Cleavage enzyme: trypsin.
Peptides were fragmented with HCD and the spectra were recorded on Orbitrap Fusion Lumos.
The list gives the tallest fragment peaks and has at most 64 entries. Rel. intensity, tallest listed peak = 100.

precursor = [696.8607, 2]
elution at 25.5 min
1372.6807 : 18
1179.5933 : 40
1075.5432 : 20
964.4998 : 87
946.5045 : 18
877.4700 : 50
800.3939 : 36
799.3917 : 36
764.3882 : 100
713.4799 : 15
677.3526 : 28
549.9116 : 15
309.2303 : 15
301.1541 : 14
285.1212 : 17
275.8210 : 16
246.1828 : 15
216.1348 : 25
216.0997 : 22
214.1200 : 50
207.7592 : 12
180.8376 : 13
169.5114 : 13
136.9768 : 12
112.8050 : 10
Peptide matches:
#1 VNSQSISSSQEVK (0.99)
PTMs: none; Chemical formula: C56H97N17O24; Calculated mass: 1391.6892 Da; Precursor error: +12.6 ppm; Explained intensity: 61%; Cleavages seen: 7 of 12; Order not shown by the fragments: V1-N2, S8-E11, V12-K13
Ions assigned:
214.1200 → b2+
216.0997 → internal SQ
246.1828 → y2+
301.1541 → b3+
677.3526 → y6+
764.3882 → y7+
877.4700 → y8+
964.4998 → y9+
1075.5432 → y10-NH3+
1179.5933 → y11+